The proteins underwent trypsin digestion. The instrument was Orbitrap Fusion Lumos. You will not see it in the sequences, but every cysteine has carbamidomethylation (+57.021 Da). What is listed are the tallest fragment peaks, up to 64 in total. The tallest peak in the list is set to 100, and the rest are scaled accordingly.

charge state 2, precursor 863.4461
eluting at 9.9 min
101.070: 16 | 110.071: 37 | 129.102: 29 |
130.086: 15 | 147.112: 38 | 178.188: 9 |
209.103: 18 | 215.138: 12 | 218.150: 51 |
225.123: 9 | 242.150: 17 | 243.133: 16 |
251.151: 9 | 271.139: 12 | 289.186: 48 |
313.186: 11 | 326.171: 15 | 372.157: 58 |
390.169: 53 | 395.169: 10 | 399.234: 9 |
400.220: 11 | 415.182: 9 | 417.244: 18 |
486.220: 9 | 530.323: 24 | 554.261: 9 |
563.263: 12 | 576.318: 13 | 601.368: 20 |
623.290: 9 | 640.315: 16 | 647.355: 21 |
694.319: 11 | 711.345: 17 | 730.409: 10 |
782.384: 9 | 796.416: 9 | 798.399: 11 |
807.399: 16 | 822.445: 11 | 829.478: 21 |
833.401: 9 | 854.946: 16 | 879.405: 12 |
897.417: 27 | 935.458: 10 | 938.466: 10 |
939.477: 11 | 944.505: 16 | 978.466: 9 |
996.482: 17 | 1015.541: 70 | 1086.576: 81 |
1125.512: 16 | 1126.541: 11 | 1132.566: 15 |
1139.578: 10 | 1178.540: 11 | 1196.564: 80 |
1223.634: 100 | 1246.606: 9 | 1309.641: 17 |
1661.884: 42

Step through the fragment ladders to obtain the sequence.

Precursor m/z 863.4461, charge 2+, neutral mass 1724.878 Da.

y series (read from the C-terminus; start 19.018, water plus a proton):
y1 147.112: +128.094 = K
y2 218.150: +71.038 = A
y3 289.186: +71.036 = A
y4 417.244: +128.058 = Q
y5 530.323: +113.079 = L/I
y6 601.368: +71.045 = A
y7 730.409: +129.041 = E
y8 829.478: +99.069 = V
y9 944.505: +115.027 = D
y10 1015.541: +71.036 = A
y11 1086.576: +71.035 = A
y12 1223.634: +137.058 = H
Gap from the last y ion to MH+: 502.25 = a gap that this step does not resolve

b series read N-terminus first; origin at a proton (1.007):
b2 243.133: +242.126 = possibly E + L/I, or K + N (order not shown)
b3 390.169: +147.036 = M(+15.99)
b5 640.315: +250.146 = possibly H + L/I (order not shown)
b6 711.345: +71.030 = A
b7 782.384: +71.039 = A
b8 897.417: +115.033 = D
b9 996.482: +99.065 = V
b10 1125.512: +129.030 = E
b11 1196.564: +71.052 = A
b12 1309.641: +113.077 = L/I

Across the two ladders, b 390.169 to the complement of y 1223.634: 113.09 = L/I

So far the sequence reads <gap 242.126>M[Oxidation]LHAADVEALQAAK, with masses in place of the unread parts. L = Leu or Ile.

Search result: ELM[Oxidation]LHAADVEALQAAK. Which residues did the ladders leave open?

The gap of 242.126 is EL, calculated 242.127.
Calculated mass 1724.877 Da; observed 1724.878 Da.

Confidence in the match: 0.99
Marked peaks:
101.070  imm. Q
110.071  imm. H
129.102  y1-H2O+
130.086  y1-NH3+
147.112  y1+
209.103  internal HA
215.138  a2+
218.150  y2+
225.123  b2-H2O+
242.150  internal LQ
243.133  b2+
251.151  internal LH
271.139  internal QAA
289.186  y3+
313.186  internal ALQ
326.171  b3-CH4SO+
372.157  b3-H2O+
390.169  b3+
395.169  internal HAAD
399.234  y4-H2O+
400.220  y4-NH3+
415.182  internal ADVE
417.244  y4+
530.323  y5+
554.261  b10-H2O++
563.263  b10++
601.368  y6+
640.315  b5+
711.345  b6+
730.409  y7+
782.384  b7+
829.478  y8+
879.405  b8-H2O+
897.417  b8+
944.505  y9+
978.466  b9-H2O+
996.482  b9+
1015.541  y10+
1086.576  y11+
1125.512  b10+
1132.566  b11-CH4SO+
1178.540  b11-H2O+
1196.564  b11+
1223.634  y12+
1309.641  b12+